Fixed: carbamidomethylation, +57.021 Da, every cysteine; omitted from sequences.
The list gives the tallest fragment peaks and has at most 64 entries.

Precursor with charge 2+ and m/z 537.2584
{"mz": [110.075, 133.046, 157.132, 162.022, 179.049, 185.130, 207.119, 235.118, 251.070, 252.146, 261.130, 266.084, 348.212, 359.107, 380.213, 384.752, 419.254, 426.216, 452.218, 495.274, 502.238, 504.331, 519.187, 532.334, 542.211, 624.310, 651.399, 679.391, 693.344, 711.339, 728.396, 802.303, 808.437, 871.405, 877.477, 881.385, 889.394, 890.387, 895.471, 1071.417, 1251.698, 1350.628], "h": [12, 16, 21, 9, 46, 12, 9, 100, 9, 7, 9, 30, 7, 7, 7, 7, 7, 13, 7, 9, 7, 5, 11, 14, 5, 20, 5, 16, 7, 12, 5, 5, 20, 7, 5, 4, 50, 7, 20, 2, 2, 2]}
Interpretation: ALPHLFESC
Confidence: 0.99
Not ruled out: none
Modifications: only the fixed ones; Chemical formula: C48H72N12O14S; Monoisotopic mass: 1072.5012 Da; Error: +1.0 ppm; Matched intensity: 44%; Bonds covered: 5 of 8; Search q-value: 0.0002; Termini: one end was not made by the enzyme; Order not shown by the fragments: A1-L2, P3-L5
Fragment annotation: a2 = 157.13, y1 = 179.05, b2 = 185.13, y2 = 266.08, PHLF internal = 495.27, a5 = 504.33, b5 = 532.33, a6 = 651.40, b6 = 679.39, b7 = 808.44, b8-H2O = 877.48, y7 = 889.39, b8 = 895.47

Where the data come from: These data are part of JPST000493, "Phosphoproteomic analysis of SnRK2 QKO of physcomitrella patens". The sample: organism: Physcomitrella patens. The sample was digested using trypsin. Data were collected on TripleTOF 5600.